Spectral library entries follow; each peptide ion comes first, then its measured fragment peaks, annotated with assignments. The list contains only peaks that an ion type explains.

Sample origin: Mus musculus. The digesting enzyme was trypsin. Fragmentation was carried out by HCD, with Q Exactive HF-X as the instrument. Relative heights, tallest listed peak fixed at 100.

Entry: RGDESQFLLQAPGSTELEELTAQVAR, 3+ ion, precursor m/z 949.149
197.1289 <6.2> internal LT-H2O
215.1389 <7.8> internal LT
226.1189 <14.4> internal APG
242.1497 <15.2> internal LQ
246.1557 <7.9> y2
343.1614 <8.2> internal PGST
345.2242 <9.2> y3
410.6834 <7.9> b7(2+)
467.2242 <16.9> b8(2+)
472.2021 <9.1> internal PGSTE
473.2818 <13.9> y4
544.3235 <19.3> y5
614.3145 <11.3> b11-H2O(2+)
623.3142 <14.3> b11(2+)
645.3683 <35.1> y6
673.2866 <16.0> b6
758.4570 <20.4> y7
800.9120 <35.8> y15(2+)
820.3554 <35.0> b7
887.4957 <25.6> y8
933.4411 <56.8> b8
1016.5374 <37.2> y9
1046.5255 <38.6> b9
1129.6211 <27.0> y10
1174.5857 <41.3> b10
1217.6268 <23.7> a11
1245.6212 <100.0> b11
1446.7341 <6.4> y13
1503.7695 <9.1> y14
1600.8185 <69.4> y15
1671.8370 <11.7> y16
Posterior probability: 0.99

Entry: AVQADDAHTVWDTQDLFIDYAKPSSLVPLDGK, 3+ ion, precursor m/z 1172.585
299.1722 <11.6> b3
319.1619 <14.1> y3
326.1710 <7.4> internal PLD
376.1866 <3.7> internal DLF
385.2101 <4.0> internal PSSL
484.2746 <6.3> internal PSSLV
511.2862 <7.6> y5-H2O
529.2986 <100.0> y5
628.3666 <5.6> y6
671.2954 <4.7> b7
687.8822 <4.2> y13(2+)
808.3554 <10.1> b8
827.3640 <11.6> b15(2+)
909.3960 <10.8> b9
990.4609 <9.1> b10-H2O
1008.4729 <15.9> b10
1012.5723 <46.2> y10
1211.7030 <8.3> y12
1309.5912 <15.8> b12
1489.7808 <12.3> y14
1538.6986 <7.0> b14
1653.7218 <8.6> b15
1913.8380 <6.5> b17
2026.9625 <9.5> b18
2141.9729 <6.4> b19
2376.0396 <6.4> b21
Posterior probability: 0.99

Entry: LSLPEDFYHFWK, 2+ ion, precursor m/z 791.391
120.0810 <60.0> immonium F
129.1024 <62.4> y1-H2O
136.0757 <100.0> immonium Y
147.1129 <35.9> y1
173.1286 <29.8> a2
201.1236 <53.2> b2
227.1027 <23.1> internal PE
296.1967 <22.2> b3-H2O
316.1682 <14.6> y2-NH3
333.1925 <22.7> y2
342.1297 <19.1> internal PED
480.2612 <15.5> y3
489.1996 <6.4> internal PEDF
617.3237 <20.8> y4
634.7900 <78.2> y9(2+)
691.3270 <9.9> y10(2+)
780.3827 <10.8> y5
789.3179 <19.2> internal PEDFYH
927.4489 <11.6> y6
1042.4796 <18.4> y7
1171.5211 <17.1> y8
1250.5724 <4.8> y9-H2O
1268.5715 <56.9> y9
Posterior probability: 0.99